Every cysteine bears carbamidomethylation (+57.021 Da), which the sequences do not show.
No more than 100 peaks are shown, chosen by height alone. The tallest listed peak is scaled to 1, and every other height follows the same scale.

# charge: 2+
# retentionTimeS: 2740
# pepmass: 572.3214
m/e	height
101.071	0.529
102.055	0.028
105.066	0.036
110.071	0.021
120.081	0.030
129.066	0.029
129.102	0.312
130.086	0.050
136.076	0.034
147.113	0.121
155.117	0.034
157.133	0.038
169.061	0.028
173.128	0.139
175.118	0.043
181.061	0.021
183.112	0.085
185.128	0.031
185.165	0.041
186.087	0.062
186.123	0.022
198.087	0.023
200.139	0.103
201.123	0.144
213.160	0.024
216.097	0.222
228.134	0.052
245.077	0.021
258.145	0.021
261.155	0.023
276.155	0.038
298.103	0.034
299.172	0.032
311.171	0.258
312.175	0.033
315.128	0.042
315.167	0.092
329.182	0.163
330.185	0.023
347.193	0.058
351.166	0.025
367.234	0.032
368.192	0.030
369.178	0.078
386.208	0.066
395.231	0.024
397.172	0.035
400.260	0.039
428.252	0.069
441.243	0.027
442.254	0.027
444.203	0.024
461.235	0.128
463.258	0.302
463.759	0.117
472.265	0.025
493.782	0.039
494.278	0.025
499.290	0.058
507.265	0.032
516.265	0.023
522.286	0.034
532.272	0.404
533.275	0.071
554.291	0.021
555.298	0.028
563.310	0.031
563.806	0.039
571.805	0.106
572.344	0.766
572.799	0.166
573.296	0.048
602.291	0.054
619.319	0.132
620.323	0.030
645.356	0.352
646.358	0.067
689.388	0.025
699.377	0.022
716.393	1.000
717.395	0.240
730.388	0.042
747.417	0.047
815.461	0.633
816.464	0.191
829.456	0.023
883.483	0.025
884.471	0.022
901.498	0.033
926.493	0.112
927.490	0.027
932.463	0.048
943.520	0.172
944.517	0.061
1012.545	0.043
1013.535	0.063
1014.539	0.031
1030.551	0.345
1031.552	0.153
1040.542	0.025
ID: ISQVAIANAEK
Confidence: near certain
Elemental formula: C49H86N14O17; Error: -1.1 ppm; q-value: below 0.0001; Neutral mass: 1142.628 Da; Residues whose order the peaks leave open: none
Assignments:
* 101.071 = immonium Q
* 102.055 = immonium E
* 129.102 = y(1)-H2O
* 130.086 = y(1)-NH3
* 147.113 = y(1)
* 157.133 = int(AI-CO)
* 173.128 = a(2)
* 183.112 = b(2)-H2O
* 185.128 = int(AI)
* 186.087 = int(AN)
* 198.087 = int(SQ-H2O)
* 200.139 = int(QV-CO)
* 201.123 = b(2)
* 216.097 = int(SQ)
* 228.134 = int(QV)
* 258.145 = y(2)-H2O
* 276.155 = y(2)
* 299.172 = int(QVA)
* 311.171 = b(3)-H2O
* 312.175 = b(3)-H2O isotope
* 315.128 = int(NAE)
* 315.167 = int(SQV)
* 329.182 = b(3)
* 330.185 = b(3) isotope
* 347.193 = y(3)
* 428.252 = b(4)
* 461.235 = y(4)
* 463.258 = y(9)-H2O++
* 463.759 = y(9)-H2O++ isotope
* 472.265 = y(9)++
* 499.290 = b(5)
* 507.265 = y(10)-NH3++
* 532.272 = y(5)
* 533.275 = y(5) isotope
* 563.806 = p-NH3++
* 645.356 = y(6)
* 646.358 = y(6) isotope
* 716.393 = y(7)
* 717.395 = y(7) isotope
* 815.461 = y(8)
* 816.464 = y(8) isotope
* 926.493 = y(9)-NH3
* 927.490 = y(9)-NH3 isotope
* 943.520 = y(9)
* 944.517 = y(9) isotope
* 1012.545 = y(10)-H2O
* 1030.551 = y(10)
* 1031.552 = y(10) isotope

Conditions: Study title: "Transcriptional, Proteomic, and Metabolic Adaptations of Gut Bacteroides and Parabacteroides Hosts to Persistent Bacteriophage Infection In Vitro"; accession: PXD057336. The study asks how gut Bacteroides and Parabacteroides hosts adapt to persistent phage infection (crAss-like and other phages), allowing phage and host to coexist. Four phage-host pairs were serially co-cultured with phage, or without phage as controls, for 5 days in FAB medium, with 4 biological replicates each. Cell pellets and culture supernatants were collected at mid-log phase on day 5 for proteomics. The proteins underwent trypsin digestion. Note that the data were acquired on Orbitrap Exploris 480 with HCD fragmentation.